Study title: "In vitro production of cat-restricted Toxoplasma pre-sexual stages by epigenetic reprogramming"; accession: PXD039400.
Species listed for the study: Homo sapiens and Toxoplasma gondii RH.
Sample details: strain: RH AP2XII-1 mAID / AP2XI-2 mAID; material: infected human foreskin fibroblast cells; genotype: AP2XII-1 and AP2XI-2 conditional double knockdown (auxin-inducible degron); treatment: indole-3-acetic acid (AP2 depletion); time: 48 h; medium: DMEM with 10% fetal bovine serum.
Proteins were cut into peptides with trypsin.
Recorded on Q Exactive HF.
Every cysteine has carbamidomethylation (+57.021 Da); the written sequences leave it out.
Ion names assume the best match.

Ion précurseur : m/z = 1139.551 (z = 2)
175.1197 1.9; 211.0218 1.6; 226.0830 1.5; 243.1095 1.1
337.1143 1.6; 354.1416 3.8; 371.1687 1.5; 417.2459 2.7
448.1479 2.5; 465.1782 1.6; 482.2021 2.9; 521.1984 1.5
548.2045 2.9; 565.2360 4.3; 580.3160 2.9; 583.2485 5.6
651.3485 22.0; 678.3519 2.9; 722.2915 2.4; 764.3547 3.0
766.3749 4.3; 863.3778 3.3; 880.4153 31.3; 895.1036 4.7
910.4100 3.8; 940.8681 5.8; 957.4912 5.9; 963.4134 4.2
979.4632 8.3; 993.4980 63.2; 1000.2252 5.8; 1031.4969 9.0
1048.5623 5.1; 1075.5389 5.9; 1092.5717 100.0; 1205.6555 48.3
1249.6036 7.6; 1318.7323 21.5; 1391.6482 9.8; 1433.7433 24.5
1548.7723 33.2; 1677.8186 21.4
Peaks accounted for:
mz,ion
175.1197,y1 +R
417.2459,y3 +LE
580.3160,y4 +Y
651.3485,y5 +A
766.3749,y6 +D
880.4153,y7 +N
993.4980,y8 +I
1092.5717,y9 +V
1205.6555,y10 +I
1318.7323,y11 +L
1433.7433,y12 +D
1548.7723,y13 +D
1677.8186,y14 +E
863.3778,y7-NH3
1075.5389,y9-NH3
226.0830,b2-H2O
354.1416,b3-H2O
482.2021,b4-H2O
583.2485,b5-H2O
243.1095,internal NQ
371.1687,internal NQQ
First choice: ENQQTEDDLIVINDAYLER
Assignment confidence: 99%
Theoretical neutral mass: 2277.0761 Da
From protein: Adhesion regulating molecule, putative (BN1205_064860, V5B9V4)
Residues: 133-151
Stretches of unproven order: E1-T5, L17-E18